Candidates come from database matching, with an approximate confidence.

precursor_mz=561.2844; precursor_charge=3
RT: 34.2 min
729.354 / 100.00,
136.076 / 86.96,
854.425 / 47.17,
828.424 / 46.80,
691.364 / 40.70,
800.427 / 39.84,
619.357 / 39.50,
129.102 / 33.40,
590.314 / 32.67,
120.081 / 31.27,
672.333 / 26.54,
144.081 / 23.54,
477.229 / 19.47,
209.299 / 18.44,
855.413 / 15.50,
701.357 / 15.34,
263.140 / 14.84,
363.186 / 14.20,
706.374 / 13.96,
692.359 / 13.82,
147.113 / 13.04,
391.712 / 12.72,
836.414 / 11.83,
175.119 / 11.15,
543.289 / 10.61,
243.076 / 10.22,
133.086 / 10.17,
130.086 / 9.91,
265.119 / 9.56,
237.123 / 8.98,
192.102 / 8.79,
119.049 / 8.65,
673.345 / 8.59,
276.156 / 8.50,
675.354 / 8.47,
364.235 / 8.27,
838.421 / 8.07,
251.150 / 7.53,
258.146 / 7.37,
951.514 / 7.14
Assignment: LRTEGDGVYTLNSEK (0.99)
Mods: none; Elemental formula: C71H116N20O27; Bonds covered: 9 of 14; Order not shown by the fragments: L1-D6
Marked peaks: {"729.354": "b7", "136.076": "imm Y", "854.425": "y7", "828.424": "b8", "691.364": "y6", "800.427": "a8", "129.102": "y1-18", "590.314": "y5", "672.333": "b6", "477.229": "y4", "701.357": "a7", "263.140": "VY internal", "363.186": "y3", "147.113": "y1", "836.414": "y7-18", "130.086": "y1-17", "265.119": "YT internal", "237.123": "YT-28 internal", "673.345": "y6-18", "276.156": "y2", "258.146": "y2-18"}

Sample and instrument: The sample analysed here came from Ursus arctos arctos. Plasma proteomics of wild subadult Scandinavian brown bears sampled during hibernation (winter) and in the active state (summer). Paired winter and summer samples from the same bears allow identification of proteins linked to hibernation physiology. Experimental condition: material: blood plasma (EDTA); extract: 50K MWCO filter permeate. Protein cleavage by trypsin. Precursors were fragmented using HCD; instrument: Q Exactive HF.